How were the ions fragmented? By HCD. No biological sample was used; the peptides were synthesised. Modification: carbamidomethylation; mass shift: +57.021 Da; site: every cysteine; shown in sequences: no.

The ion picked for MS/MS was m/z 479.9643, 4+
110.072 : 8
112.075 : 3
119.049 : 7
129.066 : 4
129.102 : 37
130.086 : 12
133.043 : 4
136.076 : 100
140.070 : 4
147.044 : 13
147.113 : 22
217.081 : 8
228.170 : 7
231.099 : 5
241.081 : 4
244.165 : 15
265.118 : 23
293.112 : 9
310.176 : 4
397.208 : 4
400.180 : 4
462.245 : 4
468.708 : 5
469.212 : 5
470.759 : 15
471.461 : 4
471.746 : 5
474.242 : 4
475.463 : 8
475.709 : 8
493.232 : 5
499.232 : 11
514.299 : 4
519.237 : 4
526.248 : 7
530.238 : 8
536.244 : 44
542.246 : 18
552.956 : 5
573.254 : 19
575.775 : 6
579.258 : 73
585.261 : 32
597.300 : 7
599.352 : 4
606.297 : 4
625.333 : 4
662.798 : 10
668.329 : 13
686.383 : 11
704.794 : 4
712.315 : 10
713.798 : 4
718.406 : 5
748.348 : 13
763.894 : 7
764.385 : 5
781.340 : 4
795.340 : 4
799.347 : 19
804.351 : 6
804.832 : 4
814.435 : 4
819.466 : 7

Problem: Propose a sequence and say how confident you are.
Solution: {"YEECGKITHSGEESYK": "99%"}

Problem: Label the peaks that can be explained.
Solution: imm(H) = 110.072, y1-18 = 129.102, y1-17 = 130.086, imm(C(cam)) = 133.043, imm(Y) = 136.076, y1 = 147.113, internal ES = 217.081, a2 = 265.118, b2 = 293.112, y2 = 310.176, y3 = 397.208, y7^2 = 400.180, y8^2 = 468.708, y8^2+i = 469.212, precursor-18^4 = 475.463, precursor-17^4 = 475.709, y13^3 = 499.232, y9^2 = 519.237, y4 = 526.248, y14^3 = 542.246, y10^2 = 575.775, y15^3 = 585.261, y12^2 = 668.329, y6 = 712.315, y13^2 = 748.348, y7-18 = 781.340, b14-18^2 = 795.340, y7 = 799.347

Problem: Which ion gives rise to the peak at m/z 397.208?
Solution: Peak m/z 397.208 -> y3: the last 3 residues (SYK), charge 1+.